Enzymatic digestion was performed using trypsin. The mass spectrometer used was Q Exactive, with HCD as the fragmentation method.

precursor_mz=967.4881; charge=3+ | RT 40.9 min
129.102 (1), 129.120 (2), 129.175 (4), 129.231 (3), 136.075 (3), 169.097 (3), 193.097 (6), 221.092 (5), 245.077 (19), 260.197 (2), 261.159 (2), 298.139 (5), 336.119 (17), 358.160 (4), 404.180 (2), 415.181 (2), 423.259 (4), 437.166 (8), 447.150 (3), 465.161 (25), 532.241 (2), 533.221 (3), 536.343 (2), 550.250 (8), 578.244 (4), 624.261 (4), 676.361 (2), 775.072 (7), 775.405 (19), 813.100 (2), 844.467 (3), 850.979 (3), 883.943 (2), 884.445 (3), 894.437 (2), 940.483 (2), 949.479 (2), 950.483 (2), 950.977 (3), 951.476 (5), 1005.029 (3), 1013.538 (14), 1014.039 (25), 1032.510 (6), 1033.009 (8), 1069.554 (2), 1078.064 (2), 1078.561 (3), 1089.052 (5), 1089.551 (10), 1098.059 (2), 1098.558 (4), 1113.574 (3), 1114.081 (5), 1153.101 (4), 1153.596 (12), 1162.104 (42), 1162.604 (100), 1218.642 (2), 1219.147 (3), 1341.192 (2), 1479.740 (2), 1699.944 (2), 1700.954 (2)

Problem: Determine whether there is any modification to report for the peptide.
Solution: No, there is none to report.

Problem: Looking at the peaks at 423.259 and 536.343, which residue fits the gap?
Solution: A residue mass of 113.084, that of leucine or isoleucine (L/I), matches the observed gap of 113.084.

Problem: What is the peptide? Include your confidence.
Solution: GYDEIPAEPNDKTEILRDGNHLYLK - confident

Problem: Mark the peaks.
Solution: 129.102 [y1-18], 136.075 [imm(Y)], 193.097 [a2], 221.092 [b2], 260.197 [y2], 298.139 [int PAE], 336.119 [b3], 358.160 [int DEI], 423.259 [y3], 437.166 [a4], 447.150 [b4-18], 465.161 [b4], 536.343 [y4], 550.250 [a5], 578.244 [b5], 624.261 [int PAEPND], 844.467 [y7], 1005.029 [y17-17(2+)], 1013.538 [y17(2+)], 1014.039 [y17(2+)+i], 1069.554 [y18-17(2+)], 1078.064 [y18(2+)], 1078.561 [y18(2+)+i], 1098.558 [y9-17], 1113.574 [y19(2+)], 1114.081 [y19(2+)+i], 1153.101 [y20-18(2+)], 1153.596 [y20-17(2+)], 1162.104 [y20(2+)], 1162.604 [y20(2+)+i], 1218.642 [y21(2+)], 1219.147 [y21(2+)+i], 1699.944 [y14], 1700.954 [y14+i]

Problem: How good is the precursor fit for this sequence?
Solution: That is an error of +2.5 ppm, since the calculated m/z is 967.4857.

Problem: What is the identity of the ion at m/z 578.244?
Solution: m/z 578.244 is identified as b5, representing the first 5 residues (GYDEI), charge 1+.

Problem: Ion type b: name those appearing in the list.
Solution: b2, b3, b4 and b5.